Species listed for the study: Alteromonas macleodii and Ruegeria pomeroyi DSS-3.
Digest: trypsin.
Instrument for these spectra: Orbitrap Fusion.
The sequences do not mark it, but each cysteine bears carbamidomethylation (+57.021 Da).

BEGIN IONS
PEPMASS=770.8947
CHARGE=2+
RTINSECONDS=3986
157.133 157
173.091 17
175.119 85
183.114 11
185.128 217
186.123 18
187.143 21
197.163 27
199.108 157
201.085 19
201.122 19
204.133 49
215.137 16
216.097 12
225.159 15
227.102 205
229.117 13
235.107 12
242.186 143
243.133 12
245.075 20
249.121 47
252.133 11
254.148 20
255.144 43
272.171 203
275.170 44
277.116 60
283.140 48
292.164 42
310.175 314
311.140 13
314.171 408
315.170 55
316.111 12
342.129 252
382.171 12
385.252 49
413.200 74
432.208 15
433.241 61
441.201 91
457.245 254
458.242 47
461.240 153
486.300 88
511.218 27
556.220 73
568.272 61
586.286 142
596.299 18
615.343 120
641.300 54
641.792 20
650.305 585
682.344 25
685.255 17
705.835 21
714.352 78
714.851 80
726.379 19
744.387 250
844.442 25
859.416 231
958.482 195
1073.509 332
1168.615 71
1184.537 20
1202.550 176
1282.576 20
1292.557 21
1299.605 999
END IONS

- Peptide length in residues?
  13 residues long.

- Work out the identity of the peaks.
  175.119	y(1)
272.171	y(2)
385.252	y(3)
486.300	y(4)
615.343	y(5)
744.387	y(6)
859.416	y(7)
958.482	y(8)
1073.509	y(9)
1202.550	y(10)
1299.605	y(11)
650.305	y(11)(2+)
714.352	y(12)(2+)
242.186	b(2)
255.144	y(2)-NH3
726.379	y(6)-H2O
1184.537	y(10)-H2O
1282.576	y(11)-NH3
641.300	y(11)-H2O(2+)
641.792	y(11)-NH3(2+)
705.835	y(12)-NH3(2+)
225.159	b(2)-NH3
187.143	internal-TL-CO
199.108	internal-PE-CO
215.137	internal-TL
227.102	internal-PE
245.075	internal-ED
342.129	internal-PED
556.220	internal-PEDVD
714.851	y(12)(2+)+i

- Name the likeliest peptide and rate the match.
  1) LKPEDVDEETLPR | 99%

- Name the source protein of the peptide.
  Isoprenyl transferase (uppS, Q5LSV1, Ruegeria pomeroyi), residues 162 to 174.

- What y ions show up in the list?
  y1, y2, y3, y4, y5, y6, y7, y8, y9, y10, y11 and y12.